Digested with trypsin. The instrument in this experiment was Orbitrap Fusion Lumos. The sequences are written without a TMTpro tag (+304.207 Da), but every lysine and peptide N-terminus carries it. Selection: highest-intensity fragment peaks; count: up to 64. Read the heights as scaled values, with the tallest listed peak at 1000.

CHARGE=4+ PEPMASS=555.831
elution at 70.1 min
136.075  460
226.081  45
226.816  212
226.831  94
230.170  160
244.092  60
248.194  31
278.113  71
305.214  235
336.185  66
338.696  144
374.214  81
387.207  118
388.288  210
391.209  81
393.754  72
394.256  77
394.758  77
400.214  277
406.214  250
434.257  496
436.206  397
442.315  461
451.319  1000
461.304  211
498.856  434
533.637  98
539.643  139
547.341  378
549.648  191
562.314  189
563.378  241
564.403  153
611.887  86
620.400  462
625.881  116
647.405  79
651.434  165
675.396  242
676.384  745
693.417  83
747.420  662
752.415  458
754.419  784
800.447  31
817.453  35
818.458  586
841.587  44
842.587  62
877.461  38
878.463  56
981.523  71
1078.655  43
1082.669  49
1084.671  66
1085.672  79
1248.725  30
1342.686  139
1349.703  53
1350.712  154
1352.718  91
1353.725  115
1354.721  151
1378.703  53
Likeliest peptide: EIEAAYNELKK
Est. probability: 99%
Modified residues: only the fixed ones
Monoisotopic mass: 2219.2983 Da
Matched intensity: 51%
Cleavages seen: 10 of 10
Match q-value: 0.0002
Peak labels: imm. Y (136.075) | int NE-H2O (226.081) | int NE (244.092) | int YN (278.113) | intact tag (305.214) | b1 (434.257) | y2^2 (442.315) | y1 (451.319) | y3^2 (498.856) | b2 (547.341) | y4^2 (563.378) | y5-NH3^2 (611.887) | y5^2 (620.400) | b3 (676.384) | y6-NH3^2 (693.417) | b4 (747.420) | b5-H2O (800.447) | b5 (818.458) | b6 (981.523)